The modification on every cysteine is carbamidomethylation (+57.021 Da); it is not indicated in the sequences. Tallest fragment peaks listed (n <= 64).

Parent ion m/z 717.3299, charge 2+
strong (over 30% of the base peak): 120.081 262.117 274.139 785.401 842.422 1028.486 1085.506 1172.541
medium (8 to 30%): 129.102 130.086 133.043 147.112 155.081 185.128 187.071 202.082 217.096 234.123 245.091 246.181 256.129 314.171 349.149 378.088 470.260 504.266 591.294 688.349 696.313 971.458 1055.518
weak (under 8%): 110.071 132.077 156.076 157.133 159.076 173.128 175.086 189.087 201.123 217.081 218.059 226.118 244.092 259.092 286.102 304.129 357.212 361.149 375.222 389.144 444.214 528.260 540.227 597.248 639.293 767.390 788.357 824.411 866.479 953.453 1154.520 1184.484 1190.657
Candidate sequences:
1. FNSGGEGPPSEEVK | 0.99
Modified residues: none
Chemical formula: C61H92N16O24
Monoisotopic mass: 1432.6470 Da
Mass error: -1.2 ppm
Intensity explained: 71%
Protein: Fibronectin type III domain-containing protein-like (LOC116286544, A0A6P8GZP3)
Residues: 927-940
Peptide ends: one end was not made by the enzyme
Fragment annotation: imm(F) 120.081 | y1-H2O+ 129.102 | y1-NH3+ 130.086 | y1+ 147.112 | internal-GP 155.081 | internal-GE-CO 159.076 | internal-GE 187.071 | internal-SE-CO 189.087 | internal-NS 202.082 | internal-SE 217.081 | a2+ 234.123 | internal-GGE 244.092 | b2-NH3+ 245.091 | y2+ 246.181 | internal-EE 259.092 | b2+ 262.117 | b3+ 349.149 | y3-H2O+ 357.212 | y3+ 375.222 | b4-NH3+ 389.144 | y4+ 504.266 | internal-PPSEE 540.227 | y5+ 591.294 | internal-PPSEEV 639.293 | y6+ 688.349 | y7-H2O+ 767.390 | y7+ 785.401 | y8-H2O+ 824.411 | y8+ 842.422 | y9-H2O+ 953.453 | y9+ 971.458 | y10+ 1028.486 | y11+ 1085.506 | y12-H2O+ 1154.520 | y12+ 1172.541

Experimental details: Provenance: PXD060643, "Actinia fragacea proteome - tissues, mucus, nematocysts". Taxon: Actinia fragacea. Experimental condition: extract: SDT buffer protein extract, trypsin digest. The peptides result from digestion with trypsin. Acquired on Q Exactive HF.